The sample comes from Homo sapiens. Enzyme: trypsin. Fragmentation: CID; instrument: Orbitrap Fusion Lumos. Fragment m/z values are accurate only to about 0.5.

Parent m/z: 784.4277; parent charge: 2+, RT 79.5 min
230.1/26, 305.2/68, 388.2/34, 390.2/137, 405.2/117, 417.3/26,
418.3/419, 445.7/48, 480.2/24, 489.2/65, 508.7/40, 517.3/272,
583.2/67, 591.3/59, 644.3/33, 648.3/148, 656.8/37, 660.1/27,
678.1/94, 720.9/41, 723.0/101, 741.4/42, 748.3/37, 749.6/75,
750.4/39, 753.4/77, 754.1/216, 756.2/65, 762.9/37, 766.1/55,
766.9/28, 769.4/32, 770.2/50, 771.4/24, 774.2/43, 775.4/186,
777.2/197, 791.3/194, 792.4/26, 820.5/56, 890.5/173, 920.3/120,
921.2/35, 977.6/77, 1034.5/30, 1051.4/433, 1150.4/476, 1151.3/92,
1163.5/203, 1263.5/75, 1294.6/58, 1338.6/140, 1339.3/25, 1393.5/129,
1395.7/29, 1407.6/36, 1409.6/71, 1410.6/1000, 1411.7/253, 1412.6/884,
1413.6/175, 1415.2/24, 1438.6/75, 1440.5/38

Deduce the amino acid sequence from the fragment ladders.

Precursor at m/z 784.4277 and 2+, hence neutral mass 1566.841 Da.

y series, C-terminal end first, starting from the mass of water plus a proton (19.018):
y? 405.2: +386.2 = a gap, not read here
y? 591.3: +186.1 = a gap (could be W, or A + D, or E + G, or S + V, in either order)
y? 678.1: +86.8 = S
y? 791.3: +113.2 = L/I
y? 920.3: +129.0 = E
y? 1051.4: +131.1 = M
y? 1150.4: +99.0 = V
From the last y ion up to MH+: 417.4 = L/I with the terminal +304.21

b ions, from the N-terminus, starting at a proton (1.007):
b1 418.3: +417.3 = L/I with the terminal +304.21
b2 517.3: +99.0 = V
b3 648.3: +131.0 = M
b4 777.2: +128.9 = E
b5 890.5: +113.3 = L/I
b6 977.6: +87.1 = S
b7 1034.5: +56.9 = G
b8 1163.5: +129.0 = E
b9 1294.6: +131.1 = M
b10 1393.5: +98.9 = V
Final b -> MH+ less water: 156.3 = R

(+304.21)-LVMELSGEMVR matches; calculated mass 1566.843 Da. The ladders do not distinguish L from I.

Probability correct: 0.99
Fragment matches: 388.2 -> y3-NH3, 390.2 -> a1, 405.2 -> y3, 418.3 -> b1, 489.2 -> a2, 517.3 -> b2, 591.3 -> y5, 648.3 -> b3, 660.1 -> y6-H2O, 678.1 -> y6, 774.2 -> y7-NH3, 775.4 -> precursor-H2O++, 777.2 -> b4, 791.3 -> y7, 792.4 -> y7 isotope, 890.5 -> b5, 920.3 -> y8, 921.2 -> y8 isotope, 977.6 -> b6, 1034.5 -> b7, 1051.4 -> y9, 1150.4 -> y10, 1151.3 -> y10 isotope, 1163.5 -> b8, 1294.6 -> b9, 1393.5 -> b10